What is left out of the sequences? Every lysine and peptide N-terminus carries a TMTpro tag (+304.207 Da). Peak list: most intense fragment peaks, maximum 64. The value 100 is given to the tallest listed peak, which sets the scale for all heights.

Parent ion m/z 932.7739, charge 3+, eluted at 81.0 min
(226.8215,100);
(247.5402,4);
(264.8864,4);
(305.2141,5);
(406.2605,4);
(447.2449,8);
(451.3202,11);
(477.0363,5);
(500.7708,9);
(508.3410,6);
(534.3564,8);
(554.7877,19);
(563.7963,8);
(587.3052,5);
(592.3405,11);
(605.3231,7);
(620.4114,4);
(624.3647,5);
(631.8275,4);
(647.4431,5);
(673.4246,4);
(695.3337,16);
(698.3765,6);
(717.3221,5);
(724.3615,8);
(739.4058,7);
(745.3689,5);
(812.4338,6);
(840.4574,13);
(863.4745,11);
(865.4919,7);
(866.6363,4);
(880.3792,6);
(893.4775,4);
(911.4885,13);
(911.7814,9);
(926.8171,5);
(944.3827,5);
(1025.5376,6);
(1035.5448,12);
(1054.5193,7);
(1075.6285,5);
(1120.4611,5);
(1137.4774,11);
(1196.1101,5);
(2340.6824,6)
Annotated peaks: 944.3827 -> y7; 406.2605 -> b1; 592.3405 -> b2; 739.4058 -> b3; 840.4574 -> b4; 911.4885 -> b5; 1025.5376 -> b6; 880.3792 -> y7-CH4SO; 1137.4774 -> y9-CH4SO; 893.4775 -> b5-H2O; 305.2141 -> tag ion
Ranking:
1. TWFTANTVEQIQEYNEEM(ox)SR [strong]
Monoisotopic mass: 2795.3033 Da
Precursor mass error: -1.2 ppm
Share of listed intensity explained: 20%
Bonds covered: 7 of 19
From protein: Cytochrome c domain-containing protein (Bd1159, Q6MNS8)
Taxon: Bdellovibrio bacteriovorus
Neutral mass: 2795.300 Da
Residues whose order the peaks leave open: T7-E13, Y14-R20

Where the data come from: Taxonomy: Bdellovibrio bacteriovorus HD100. Sample conditions: strain: HD100 and K-12 MG1655; material: cell pellet; genotype: wild type; medium: Ca/HEPES buffer. The peptides come from proteins digested with trypsin. These spectra were measured on Orbitrap Fusion Lumos.